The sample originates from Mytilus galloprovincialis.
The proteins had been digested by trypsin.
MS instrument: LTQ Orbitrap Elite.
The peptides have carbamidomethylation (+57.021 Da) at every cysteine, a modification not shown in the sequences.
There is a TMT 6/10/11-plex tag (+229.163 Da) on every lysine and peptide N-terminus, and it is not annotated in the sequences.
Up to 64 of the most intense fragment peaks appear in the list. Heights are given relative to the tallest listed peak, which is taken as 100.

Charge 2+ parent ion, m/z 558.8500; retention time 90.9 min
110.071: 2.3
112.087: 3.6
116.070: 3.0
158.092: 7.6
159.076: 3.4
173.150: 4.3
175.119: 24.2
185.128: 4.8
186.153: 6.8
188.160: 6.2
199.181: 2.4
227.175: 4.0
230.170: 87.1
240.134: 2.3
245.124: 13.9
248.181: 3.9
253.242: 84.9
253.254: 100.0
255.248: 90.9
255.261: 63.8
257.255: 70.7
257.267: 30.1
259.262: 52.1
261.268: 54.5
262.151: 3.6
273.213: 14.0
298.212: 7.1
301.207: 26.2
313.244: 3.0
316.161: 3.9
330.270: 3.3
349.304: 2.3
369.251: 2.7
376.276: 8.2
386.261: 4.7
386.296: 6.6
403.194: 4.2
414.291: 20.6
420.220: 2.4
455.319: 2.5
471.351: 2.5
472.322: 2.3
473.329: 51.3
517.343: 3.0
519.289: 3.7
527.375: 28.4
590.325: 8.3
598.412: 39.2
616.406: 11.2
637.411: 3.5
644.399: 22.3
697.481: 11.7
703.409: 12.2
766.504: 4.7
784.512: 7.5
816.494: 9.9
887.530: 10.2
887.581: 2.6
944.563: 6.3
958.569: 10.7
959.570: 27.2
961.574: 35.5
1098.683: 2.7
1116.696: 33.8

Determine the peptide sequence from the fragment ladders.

Precursor m/z 558.8500, charge 2+, neutral mass 1115.685 Da.

Beginning at water plus a proton (19.018), read the y ions from the C-terminus:
y1 175.119: +156.101 = R
y2 262.151: +87.032 = S
y4 420.220: +158.069 = a gap (could be A + S, or G + T, in either order)
y5 519.289: +99.069 = V
y6 590.325: +71.036 = A
y7 703.409: +113.084 = L/I
y8 816.494: +113.085 = L/I
Last y -> MH+ (whole peptide): 300.20 = A with the terminal +229.16

The b series is read from the N-terminus and starts from a proton (1.007):
b1 301.207: +300.200 = A with the terminal +229.16
b2 414.291: +113.084 = L/I
b3 527.375: +113.084 = L/I
b4 598.412: +71.037 = A
b5 697.481: +99.069 = V
b6 784.512: +87.031 = S
The gap from the last b ion to the whole peptide (MH+, less water) is 314.17, which corresponds to an unassigned stretch

The complement of y 262.151 lies 71.04 from b 784.512: A

AILAVSASR, calculated mass 1115.687 Da, is the peptide that was matched. Telling L from I takes more than these masses.

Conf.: high, 99%
Fragment matches: 175.119 y1 | 262.151 y2 | 420.220 y4 | 519.289 y5 | 590.325 y6 | 703.409 y7 | 816.494 y8 | 301.207 b1 | 414.291 b2 | 527.375 b3 | 598.412 b4 | 697.481 b5 | 784.512 b6 | 158.092 y1-NH3 | 245.124 y2-NH3 | 316.161 y3-NH3 | 403.194 y4-NH3 | 766.504 b6-H2O | 273.213 a1 | 386.296 a2 | 1116.696 p | 298.212 internal-ILA | 112.087 Imm-R-NH3 | 230.170 intact tag